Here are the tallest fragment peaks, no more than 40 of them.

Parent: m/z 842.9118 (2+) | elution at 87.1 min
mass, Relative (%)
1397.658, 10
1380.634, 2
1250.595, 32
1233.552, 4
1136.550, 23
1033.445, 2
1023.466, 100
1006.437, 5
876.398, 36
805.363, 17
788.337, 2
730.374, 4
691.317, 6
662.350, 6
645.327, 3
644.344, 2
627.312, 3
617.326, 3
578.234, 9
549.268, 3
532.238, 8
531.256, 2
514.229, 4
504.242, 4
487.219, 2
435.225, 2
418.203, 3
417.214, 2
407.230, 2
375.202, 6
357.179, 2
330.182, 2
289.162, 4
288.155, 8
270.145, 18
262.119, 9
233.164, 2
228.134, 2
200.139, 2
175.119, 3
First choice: SSLFNIFANLC[+57.0215]ENR
Match probability: 99%
Modified residues: carbamidomethylation on C11; Formula: C73H113N21O23S; Theoretical neutral mass: 1683.8039 Da; Precursor error: +3.1 ppm; Share of listed intensity explained: 91%; Backbone bonds with an ion: 11 of 13; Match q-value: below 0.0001; Source protein: HECT-type E3 ubiquitin transferase (SMACR_06263, A0A8S8ZDN5); Protein positions: 3073-3086; Observed mass: 1683.809 Da
Identified fragments: y1 at 175.119; int NI-CO at 200.139; int NI at 228.134; int FN at 262.119; b3-H2O at 270.145; b3 at 288.155; y2 at 289.162; int LFN at 375.202; a4 at 407.230; b4-H2O at 417.214; y3 at 418.203; b4 at 435.225; b5-H2O at 531.256; b5-NH3 at 532.238; b5 at 549.268; y4 at 578.234; b6-H2O at 644.344; b6-NH3 at 645.327; b6 at 662.350; y5 at 691.317; y6-NH3 at 788.337; y6 at 805.363; y7 at 876.398; y8-NH3 at 1006.437; y8 at 1023.466; y9 at 1136.550; y10 at 1250.595; y11-NH3 at 1380.634; y11 at 1397.658

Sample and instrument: This one is from Sordaria macrospora. Sample details: strain: R19027 (wild type); genotype: wild type; genome: PRJNA391581; material: mycelium; time: 7 days; medium: BMM liquid medium; method: trypsin digestion, pH 8. The enzyme used for digestion was trypsin.